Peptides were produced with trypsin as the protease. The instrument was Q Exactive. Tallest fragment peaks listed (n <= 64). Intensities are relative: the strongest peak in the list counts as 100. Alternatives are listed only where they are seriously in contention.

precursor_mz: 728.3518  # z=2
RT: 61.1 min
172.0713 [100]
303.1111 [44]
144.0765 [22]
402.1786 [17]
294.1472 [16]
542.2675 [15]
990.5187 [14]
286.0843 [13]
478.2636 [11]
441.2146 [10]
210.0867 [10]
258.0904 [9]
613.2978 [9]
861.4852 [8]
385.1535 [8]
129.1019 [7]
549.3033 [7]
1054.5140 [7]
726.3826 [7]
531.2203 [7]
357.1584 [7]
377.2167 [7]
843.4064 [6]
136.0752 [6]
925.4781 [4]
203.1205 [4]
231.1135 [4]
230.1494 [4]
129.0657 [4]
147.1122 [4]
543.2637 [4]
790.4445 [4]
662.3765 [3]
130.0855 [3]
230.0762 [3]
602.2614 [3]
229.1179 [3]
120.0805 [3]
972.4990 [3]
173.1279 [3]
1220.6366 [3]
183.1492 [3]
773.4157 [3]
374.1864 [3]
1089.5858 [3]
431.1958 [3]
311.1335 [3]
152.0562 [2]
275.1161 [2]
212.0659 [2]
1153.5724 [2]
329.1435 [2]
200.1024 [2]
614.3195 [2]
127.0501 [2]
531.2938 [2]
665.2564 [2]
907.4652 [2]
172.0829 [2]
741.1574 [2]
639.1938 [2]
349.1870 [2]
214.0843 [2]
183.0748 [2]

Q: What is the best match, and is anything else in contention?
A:
1. (carb)-QMVEAQLATFM(ox)K (strong, 90%)

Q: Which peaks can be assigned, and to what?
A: 172.0713 = b1; 303.1111 = b2; 144.0765 = a1; 402.1786 = b3; 294.1472 = y2; 542.2675 = y4; 990.5187 = y9-CH4SO; 286.0843 = b2-NH3; 478.2636 = y4-CH4SO; 441.2146 = y3; 613.2978 = y5; 861.4852 = y8-CH4SO; 385.1535 = b3-NH3; 129.1019 = y1-H2O; 549.3033 = y5-CH4SO; 1054.5140 = y9; 726.3826 = y6; 531.2203 = b4; 377.2167 = y3-CH4SO; 843.4064 = b7; 925.4781 = y8; 203.1205 = internal MV-CO; 231.1135 = internal MV; 230.1494 = y2-CH4SO; 147.1122 = y1; 790.4445 = y7-CH4SO; 130.0855 = y1-NH3; 602.2614 = b5; 229.1179 = internal VE; 120.0805 = Imm-F; 1220.6366 = y11-CH4SO; 374.1864 = a3; 1089.5858 = y10-CH4SO; 431.1958 = internal MVEA; 311.1335 = internal EAQ-H2O; 275.1161 = a2; 329.1435 = internal EAQ; 200.1024 = internal AQ; 907.4652 = y8-H2O

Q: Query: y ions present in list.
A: y1, y2, y3, y4, y5, y6, y8 and y9.

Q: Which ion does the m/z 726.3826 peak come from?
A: m/z 726.3826 is y6: the last 6 residues (LATFMK), charge 1+.

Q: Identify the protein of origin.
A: Protein S100-A9 (S100a9, P31725), residues 40 to 51.

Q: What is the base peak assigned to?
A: The peak at m/z 172.0713 belongs to b1, i.e. the first residue (Q), charge 1+.